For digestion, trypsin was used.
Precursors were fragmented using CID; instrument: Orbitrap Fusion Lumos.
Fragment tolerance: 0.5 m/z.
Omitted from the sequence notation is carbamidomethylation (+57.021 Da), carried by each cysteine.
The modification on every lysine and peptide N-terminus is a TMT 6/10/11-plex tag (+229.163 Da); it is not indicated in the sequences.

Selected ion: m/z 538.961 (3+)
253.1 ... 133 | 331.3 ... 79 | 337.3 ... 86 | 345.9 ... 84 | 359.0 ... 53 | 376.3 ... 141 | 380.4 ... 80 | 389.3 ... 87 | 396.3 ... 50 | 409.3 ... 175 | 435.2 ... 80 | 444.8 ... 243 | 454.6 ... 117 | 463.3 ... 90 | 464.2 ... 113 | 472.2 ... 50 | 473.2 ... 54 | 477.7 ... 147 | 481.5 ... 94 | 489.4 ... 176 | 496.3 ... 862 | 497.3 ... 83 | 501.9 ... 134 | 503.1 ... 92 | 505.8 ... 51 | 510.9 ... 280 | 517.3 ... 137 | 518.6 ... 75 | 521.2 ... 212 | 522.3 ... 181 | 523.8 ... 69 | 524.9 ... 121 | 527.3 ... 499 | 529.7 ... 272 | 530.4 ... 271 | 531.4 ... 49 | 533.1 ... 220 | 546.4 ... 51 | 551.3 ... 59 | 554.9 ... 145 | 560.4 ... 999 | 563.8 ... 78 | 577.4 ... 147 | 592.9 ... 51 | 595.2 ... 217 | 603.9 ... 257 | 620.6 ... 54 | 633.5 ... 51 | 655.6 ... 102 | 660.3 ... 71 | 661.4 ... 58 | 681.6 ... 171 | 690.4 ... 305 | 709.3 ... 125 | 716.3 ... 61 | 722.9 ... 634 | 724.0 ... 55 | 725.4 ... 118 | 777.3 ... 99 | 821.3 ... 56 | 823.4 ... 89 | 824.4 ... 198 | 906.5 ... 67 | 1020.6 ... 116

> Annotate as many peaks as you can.
409.3 y3 +SFR
496.3 y4 +S
709.3 y6 +NV
463.3 y8++ +SE
577.4 b3 +IYA
690.4 b4 +L
777.3 b5 +S
906.5 b6 +E
1020.6 b7 +N
560.4 b8++ +V
603.9 b9++ +S
821.3 y7-NH3
546.4 y10-H2O++
444.8 b6-H2O++
501.9 b7-H2O++
551.3 b8-H2O++
510.9 b7++ or y9-H2O++
533.1 p-H2O+++
497.3 y4 13C

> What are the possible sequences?
IYALSENVSSFR, almost certain, 99%

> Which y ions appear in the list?
y3, y4, y6 and y8.

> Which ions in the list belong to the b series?
b3, b4, b5, b6, b7, b8 and b9.

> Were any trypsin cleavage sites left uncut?
Count: 0.